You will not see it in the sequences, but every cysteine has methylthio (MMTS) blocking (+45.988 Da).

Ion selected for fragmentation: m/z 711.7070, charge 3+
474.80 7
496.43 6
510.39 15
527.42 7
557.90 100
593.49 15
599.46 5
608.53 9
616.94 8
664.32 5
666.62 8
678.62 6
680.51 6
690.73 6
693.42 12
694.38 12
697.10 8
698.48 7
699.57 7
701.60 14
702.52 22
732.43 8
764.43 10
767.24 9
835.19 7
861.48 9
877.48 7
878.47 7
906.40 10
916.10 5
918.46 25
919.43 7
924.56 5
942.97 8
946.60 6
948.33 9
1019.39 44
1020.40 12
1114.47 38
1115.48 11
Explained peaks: b8++ 474.80; b9++ 510.39; y10++ 557.90; y11++ 593.49; b11-H2O++ 599.46; b11++ 608.53; b13++ 701.60; y6 732.43; b6 764.43; y7 861.48; b7 877.48; y8 918.46; y8 isotope 919.43; b8 948.33; b9 1019.39; b9 isotope 1020.40; y10 1114.47; y10 isotope 1115.48
Putative peptide: YDKELDIAAPVGETELIEK
Reliability: 90%
Calculated monoisotopic mass: 2132.0889 Da
Mass error: +4.8 ppm
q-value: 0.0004
Protein's organism: Bemisia tabaci

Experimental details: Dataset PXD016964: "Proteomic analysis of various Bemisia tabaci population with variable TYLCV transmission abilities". organism=Bemisia tabaci. The sample: material: whole adult insects; medium: cotton seedlings. Digestion of the proteins employed trypsin. MS instrument: LTQ Orbitrap Velos. Fragment tolerance: 0.5 m/z.